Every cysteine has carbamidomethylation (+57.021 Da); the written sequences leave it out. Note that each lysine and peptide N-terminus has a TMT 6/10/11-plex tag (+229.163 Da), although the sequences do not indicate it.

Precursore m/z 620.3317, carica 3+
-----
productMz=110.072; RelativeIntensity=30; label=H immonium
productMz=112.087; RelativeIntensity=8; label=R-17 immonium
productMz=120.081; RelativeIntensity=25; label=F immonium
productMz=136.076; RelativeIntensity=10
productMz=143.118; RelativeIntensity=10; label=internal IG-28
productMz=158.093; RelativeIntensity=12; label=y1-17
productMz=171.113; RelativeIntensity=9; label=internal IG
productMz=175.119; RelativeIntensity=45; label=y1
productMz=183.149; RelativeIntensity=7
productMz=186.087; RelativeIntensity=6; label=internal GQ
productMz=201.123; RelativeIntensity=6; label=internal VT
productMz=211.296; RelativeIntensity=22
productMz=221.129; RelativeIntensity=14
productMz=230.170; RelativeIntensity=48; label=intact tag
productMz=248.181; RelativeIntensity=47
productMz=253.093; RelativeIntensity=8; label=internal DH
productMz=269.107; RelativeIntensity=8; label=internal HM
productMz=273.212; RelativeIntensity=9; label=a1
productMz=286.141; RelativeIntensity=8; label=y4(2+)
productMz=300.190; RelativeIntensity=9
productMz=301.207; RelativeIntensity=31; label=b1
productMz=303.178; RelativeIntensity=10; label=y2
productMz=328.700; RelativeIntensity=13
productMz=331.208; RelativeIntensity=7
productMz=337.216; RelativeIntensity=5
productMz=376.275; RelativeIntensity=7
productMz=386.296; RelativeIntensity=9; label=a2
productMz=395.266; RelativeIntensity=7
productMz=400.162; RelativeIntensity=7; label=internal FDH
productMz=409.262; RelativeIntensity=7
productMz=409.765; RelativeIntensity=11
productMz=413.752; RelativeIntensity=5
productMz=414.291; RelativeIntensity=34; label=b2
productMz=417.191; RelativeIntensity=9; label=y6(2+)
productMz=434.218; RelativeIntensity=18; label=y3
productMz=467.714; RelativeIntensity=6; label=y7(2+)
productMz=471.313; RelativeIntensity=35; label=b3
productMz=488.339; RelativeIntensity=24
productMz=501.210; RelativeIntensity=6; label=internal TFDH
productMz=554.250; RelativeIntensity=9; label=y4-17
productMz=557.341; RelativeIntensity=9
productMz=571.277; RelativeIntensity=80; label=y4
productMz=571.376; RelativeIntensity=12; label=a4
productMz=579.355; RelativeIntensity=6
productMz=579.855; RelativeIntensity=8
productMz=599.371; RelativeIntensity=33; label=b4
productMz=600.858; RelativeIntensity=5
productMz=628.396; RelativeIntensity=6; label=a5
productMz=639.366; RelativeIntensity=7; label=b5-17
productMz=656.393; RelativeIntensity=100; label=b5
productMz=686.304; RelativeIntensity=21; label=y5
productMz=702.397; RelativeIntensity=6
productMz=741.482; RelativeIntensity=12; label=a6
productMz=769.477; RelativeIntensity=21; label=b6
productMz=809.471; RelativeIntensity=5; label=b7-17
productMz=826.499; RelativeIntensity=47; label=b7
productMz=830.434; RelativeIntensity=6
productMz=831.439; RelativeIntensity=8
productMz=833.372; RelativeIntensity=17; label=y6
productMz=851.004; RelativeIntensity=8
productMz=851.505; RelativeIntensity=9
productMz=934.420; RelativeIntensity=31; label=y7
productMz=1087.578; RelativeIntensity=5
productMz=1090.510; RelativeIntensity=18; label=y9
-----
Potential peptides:
1. AIGQGLGVTFDHMQR - high
PTMs: only the fixed ones
Molecular formula: C78[13C]4H132N23[15N]O23S
Explained intensity: 75%
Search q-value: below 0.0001
Observed mass: 1857.973 Da

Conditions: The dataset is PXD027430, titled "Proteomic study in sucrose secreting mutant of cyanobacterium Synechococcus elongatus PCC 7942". The sample is from Synechococcus elongatus PCC 7942 = FACHB-805. Recorded for this sample: strain: PCC 7942. The proteins were cleaved with trypsin. Note that the instrument was Q Exactive HF.